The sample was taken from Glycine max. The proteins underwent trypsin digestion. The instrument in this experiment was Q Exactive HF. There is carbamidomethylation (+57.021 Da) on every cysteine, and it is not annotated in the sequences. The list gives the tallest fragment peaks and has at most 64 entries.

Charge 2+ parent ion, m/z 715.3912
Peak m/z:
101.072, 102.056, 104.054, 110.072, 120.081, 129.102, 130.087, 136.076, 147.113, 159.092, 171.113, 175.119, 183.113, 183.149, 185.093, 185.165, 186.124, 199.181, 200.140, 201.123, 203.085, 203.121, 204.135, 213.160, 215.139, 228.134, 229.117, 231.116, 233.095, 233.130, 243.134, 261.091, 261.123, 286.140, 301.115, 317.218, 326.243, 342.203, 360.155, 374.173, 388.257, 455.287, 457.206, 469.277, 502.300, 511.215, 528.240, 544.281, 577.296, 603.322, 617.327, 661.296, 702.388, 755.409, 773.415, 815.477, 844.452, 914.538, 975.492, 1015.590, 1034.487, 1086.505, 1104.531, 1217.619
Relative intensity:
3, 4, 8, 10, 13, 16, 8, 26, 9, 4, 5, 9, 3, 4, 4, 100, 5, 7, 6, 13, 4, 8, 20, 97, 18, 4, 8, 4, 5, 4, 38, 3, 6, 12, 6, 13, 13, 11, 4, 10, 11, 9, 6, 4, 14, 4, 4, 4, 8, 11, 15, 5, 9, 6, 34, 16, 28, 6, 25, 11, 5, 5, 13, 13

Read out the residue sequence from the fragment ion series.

Given a precursor m/z of 715.3912 and a charge of 2+, the neutral mass equals 1428.768 Da.

Take water plus a proton (19.018) as the start and read the y series from the C-terminus:
y1 147.113: +128.095 = K
y2 204.135: +57.022 = G
y3 317.218: +113.083 = L/I
y4 388.257: +71.039 = A
y5 502.300: +114.043 = N
y6 617.327: +115.027 = D
y(n) 773.415: +156.088 = perhaps R, or G + V (order unknown)
y(n) 844.452: +71.037 = A
y(n) 975.492: +131.040 = M
y(n) 1104.531: +129.039 = E
y(n) 1217.619: +113.088 = L/I
From the last y ion up to MH+: 212.16 = perhaps L/I + V (order unknown)

The b series is read from the N-terminus and starts from a proton (1.007):
b2 213.160: +212.153 = perhaps L/I + V (order unknown)
b3 326.243: +113.083 = L/I
b4 455.287: +129.044 = E

Result: [gap 212.153]LEMA[gap 156.088]DNALGK, incomplete where a mass is shown. Any L could be I.

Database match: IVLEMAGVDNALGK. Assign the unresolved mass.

Gap 212.153 -> IV (212.152)
Gap 156.088 -> GV (156.090)
Its calculated mass is 1428.765 Da, and the precursor gives 1428.768.

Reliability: secure, 99%
Fragment ions: immonium E 102.056, immonium M 104.054, y1-H2O+ 129.102, y1-NH3+ 130.087, y1+ 147.113, internal LG 171.113, a2+ 185.165, y2-H2O+ 186.124, internal MA 203.085, y2+ 204.135, b2+ 213.160, internal LE-CO 215.139, internal AGV 228.134, internal EM-CO 233.095, internal LE 243.134, internal EM 261.091, internal DNA 301.115, y3+ 317.218, b3+ 326.243, internal VLE 342.203, internal LEM 374.173, y4+ 388.257, b4+ 455.287, y5+ 502.300, y6+ 617.327, y8-H2O+ 755.409, y8+ 773.415, y9+ 844.452, y10+ 975.492, y11+ 1104.531, y12+ 1217.619
Apparently also in the isolation window: DLGMTVLVSQVNR/2 at m/z 716.39, with y1+ 175.119, b2+ 229.117, b3+ 286.140, y5+ 603.322, y6+ 702.388, y7+ 815.477, y8+ 914.538, y9+ 1015.590